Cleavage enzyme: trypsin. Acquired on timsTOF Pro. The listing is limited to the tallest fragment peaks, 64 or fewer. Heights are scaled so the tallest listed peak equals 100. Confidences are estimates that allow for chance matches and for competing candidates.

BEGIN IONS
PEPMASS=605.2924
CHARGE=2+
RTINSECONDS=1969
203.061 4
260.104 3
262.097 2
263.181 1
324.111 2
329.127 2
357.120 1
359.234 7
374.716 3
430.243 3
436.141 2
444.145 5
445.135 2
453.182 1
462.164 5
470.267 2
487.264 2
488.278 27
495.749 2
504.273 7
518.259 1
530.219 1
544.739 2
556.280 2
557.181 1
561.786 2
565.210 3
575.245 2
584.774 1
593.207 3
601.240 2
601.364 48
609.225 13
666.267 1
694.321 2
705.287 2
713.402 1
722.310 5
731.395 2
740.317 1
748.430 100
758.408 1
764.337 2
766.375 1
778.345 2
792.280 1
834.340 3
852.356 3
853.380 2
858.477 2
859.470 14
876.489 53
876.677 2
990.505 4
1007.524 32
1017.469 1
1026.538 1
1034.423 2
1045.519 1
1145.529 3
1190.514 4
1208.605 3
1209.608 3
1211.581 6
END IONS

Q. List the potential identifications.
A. SDMQFLEAIR 0.99

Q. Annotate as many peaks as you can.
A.
b2	203.061
int(MQ)	260.104
y3	359.234
y6^2	374.716
y7-NH3^2	430.243
b4-H2O	444.145
b4-NH3	445.135
b4	462.164
y4-H2O	470.267
y4	488.278
y8-NH3^2	495.749
y8^2	504.273
int(QFLE)	518.259
y9^2	561.786
y5	601.364
b5	609.225
a6	694.321
b6-NH3	705.287
b6	722.310
y6-NH3	731.395
y6	748.430
b7-NH3	834.340
y7-H2O	858.477
y7-NH3	859.470
y7	876.489
y8-NH3	990.505
y8	1007.524
b9-H2O	1017.469